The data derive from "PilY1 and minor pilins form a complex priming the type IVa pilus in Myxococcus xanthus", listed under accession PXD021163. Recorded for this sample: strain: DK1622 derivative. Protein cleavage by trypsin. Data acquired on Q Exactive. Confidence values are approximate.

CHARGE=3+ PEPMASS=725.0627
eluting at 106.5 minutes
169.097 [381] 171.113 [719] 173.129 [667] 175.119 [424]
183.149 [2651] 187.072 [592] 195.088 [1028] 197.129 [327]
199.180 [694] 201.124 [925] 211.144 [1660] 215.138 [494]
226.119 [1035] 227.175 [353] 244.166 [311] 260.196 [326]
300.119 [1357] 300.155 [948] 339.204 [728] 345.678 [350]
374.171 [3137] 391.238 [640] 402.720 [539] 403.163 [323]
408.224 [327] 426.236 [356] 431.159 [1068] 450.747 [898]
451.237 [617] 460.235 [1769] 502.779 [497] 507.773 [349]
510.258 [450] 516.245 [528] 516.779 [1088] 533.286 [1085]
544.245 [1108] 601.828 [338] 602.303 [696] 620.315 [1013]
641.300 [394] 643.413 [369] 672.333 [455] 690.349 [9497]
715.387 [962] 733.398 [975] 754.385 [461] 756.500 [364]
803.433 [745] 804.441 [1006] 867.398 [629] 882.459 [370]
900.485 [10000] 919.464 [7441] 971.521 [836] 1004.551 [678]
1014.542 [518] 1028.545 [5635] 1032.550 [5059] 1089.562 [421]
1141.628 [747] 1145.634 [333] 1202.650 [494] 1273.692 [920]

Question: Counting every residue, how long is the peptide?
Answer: 21 residues long.

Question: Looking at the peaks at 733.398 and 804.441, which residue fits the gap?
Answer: They sit 71.043 apart, and that matches alanine (A) (residue mass 71.037).

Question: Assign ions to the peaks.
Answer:
y2: 260.196
y3: 391.238
y6: 690.349
y6^2+: 345.678
y7: 803.433
y8: 900.485
y8^2+: 450.747
y9: 971.521
y10: 1028.545
y11: 1141.628
b2: 195.088
b5: 533.286
b6: 620.315
b7: 733.398
b8: 804.441
b8^2+: 402.720
b9: 919.464
b9^2+: 460.235
b10: 1032.550
b10^2+: 516.779
b11: 1145.634
b12: 1202.650
b12^2+: 601.828
b13: 1273.692
y6-18: 672.333
b6-18: 602.303
b7-18: 715.387
b10-18: 1014.542
b10-18^2+: 507.773
a10: 1004.551
int(AP): 169.097
int(LG): 171.113
int(LS-28): 173.129
int(PL-28): 183.149
int(AD): 187.072
int(LL-28): 199.180
int(LS): 201.124
int(PL): 211.144
int(PQ): 226.119
int(LL): 227.175
int(PSD): 300.119
int(IAD): 300.155
int(PQL): 339.204
int(PQLS): 426.236
int(PSDM): 431.159
int(PLPSD): 510.258
int(PSDML): 544.245
int(PLPSDM): 641.300

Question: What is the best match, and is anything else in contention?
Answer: GHPQLSIADLLGAPLPSDMLK
Confidence: secure

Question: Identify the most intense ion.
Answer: m/z 900.485 is identified as y8, representing the last 8 residues (PLPSDMLK), charge 1+.

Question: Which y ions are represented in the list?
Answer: y2, y3, y6, y7, y8, y9, y10 and y11.

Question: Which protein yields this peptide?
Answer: ATPase, AAA family (MXAN_0309, Q1DFI4), residues 132 to 152.